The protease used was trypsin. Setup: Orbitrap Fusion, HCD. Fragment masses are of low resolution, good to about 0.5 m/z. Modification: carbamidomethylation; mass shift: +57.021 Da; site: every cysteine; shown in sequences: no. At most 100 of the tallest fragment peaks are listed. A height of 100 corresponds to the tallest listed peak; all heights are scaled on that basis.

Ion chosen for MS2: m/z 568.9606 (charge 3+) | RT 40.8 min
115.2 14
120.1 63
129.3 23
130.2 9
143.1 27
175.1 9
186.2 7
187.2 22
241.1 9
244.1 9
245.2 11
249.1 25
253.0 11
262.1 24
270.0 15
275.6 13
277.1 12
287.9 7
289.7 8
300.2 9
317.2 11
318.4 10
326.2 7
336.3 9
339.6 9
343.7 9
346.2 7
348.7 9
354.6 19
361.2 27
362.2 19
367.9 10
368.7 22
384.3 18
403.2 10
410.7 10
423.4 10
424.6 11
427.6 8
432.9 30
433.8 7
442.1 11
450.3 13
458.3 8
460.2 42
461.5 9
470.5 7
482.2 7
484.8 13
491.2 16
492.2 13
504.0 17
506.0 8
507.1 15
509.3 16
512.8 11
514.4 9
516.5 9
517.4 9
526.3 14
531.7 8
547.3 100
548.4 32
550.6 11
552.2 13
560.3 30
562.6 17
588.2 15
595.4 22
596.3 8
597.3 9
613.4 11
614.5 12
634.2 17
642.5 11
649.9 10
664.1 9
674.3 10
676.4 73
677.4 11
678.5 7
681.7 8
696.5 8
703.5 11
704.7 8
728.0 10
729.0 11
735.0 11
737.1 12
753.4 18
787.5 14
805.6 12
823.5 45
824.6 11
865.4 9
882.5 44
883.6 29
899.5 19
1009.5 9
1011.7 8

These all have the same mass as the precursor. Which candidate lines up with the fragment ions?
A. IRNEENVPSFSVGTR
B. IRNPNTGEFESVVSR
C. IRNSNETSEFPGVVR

The answer is B. Match counts for b and y ions: 6 for A, 17 for B and 7 for C.

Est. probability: 0.99
Identified fragments: y5 547.3, y6 676.4, imm F 120.1, y7 823.5, b8 882.5, y4 460.2, y5 M+1 548.4, b8-H2O 2+ 432.9, b8 M+1 883.6, y3 361.2, b5 595.4, b3 384.3, b7 753.4, y7 M+1 824.6, y6 M+1 677.4, y9 1009.5, y2-H2O 244.1, y1 175.1, b6 2+ 348.7, b6 696.5, b5 M+1 596.3